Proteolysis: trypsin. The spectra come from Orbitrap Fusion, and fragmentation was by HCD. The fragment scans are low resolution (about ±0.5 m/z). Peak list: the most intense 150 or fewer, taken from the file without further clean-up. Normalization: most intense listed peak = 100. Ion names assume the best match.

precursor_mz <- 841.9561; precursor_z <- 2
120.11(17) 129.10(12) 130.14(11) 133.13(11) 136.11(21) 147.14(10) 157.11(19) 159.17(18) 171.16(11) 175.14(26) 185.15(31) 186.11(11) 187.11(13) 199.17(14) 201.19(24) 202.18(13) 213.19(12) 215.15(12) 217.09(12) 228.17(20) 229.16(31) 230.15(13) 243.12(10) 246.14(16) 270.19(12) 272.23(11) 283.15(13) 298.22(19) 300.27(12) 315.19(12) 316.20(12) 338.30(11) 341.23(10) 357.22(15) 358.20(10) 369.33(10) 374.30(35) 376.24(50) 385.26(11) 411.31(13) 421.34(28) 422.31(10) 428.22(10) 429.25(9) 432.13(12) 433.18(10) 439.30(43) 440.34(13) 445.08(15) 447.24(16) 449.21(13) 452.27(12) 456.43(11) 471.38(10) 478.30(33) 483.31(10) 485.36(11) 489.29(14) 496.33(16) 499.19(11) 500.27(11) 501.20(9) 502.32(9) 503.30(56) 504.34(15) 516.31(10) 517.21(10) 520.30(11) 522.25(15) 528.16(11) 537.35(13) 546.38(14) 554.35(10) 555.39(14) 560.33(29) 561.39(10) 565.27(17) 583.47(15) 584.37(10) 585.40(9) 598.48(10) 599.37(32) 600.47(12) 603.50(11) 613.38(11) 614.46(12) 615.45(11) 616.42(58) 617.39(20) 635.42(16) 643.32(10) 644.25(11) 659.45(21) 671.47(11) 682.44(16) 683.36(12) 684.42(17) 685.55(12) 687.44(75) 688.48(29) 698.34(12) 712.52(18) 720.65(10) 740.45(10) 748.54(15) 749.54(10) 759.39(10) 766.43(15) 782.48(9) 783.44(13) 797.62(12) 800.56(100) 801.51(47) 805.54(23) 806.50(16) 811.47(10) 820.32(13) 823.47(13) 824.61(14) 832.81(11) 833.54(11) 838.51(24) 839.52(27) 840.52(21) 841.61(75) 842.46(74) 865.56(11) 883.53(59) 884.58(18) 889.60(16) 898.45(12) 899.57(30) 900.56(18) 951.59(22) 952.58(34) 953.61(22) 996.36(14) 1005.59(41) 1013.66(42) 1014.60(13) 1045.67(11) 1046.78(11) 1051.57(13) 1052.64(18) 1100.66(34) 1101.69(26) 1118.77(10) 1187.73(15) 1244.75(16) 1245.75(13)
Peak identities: 175.14 y1 +R, 246.14 y2 +A, 374.30 y3 +Q, 503.30 y4 +E, 616.42 y5 +L, 687.44 y6 +A, 800.56 y7 +L, 899.57 y8 +V, 1013.66 y9 +N, 1100.66 y10 +S, 1187.73 y11 +S, 1244.75 y12 +G, 338.30 b3 +(-17.03)-QLL, 439.30 b4 +T, 496.33 b5 +G, 883.53 b9, 228.17 y2-H2O, 229.16 y2-NH3, 357.22 y3-NH3, 599.37 y5-NH3, 782.48 y7-H2O, 783.44 y7-NH3, 421.34 b4-H2O, 478.30 b5-H2O, 565.27 b6-H2O, 766.43 b8-H2O, 411.31 a4, 555.39 a6, 440.34 b4 iso1, 504.34 y4 iso1, 600.47 y5-NH3 iso1, 617.39 y5 iso1, 688.48 y6 iso1, 801.51 y7 iso1, 884.58 b9 iso1, 900.56 y8 iso1, 1014.60 y9 iso1, 1101.69 y10 iso1, 1245.75 y12 iso1
Best hit: (-17.03)-QLLTGSSNVLALEQAR
Estimated confidence: 99%
Formula: C72H123N21O25 | Precursor error: -1.3 ppm | Share of listed intensity explained: 39% | Bonds covered: 13 of 15 | Residues whose order the peaks leave open: Q1-L3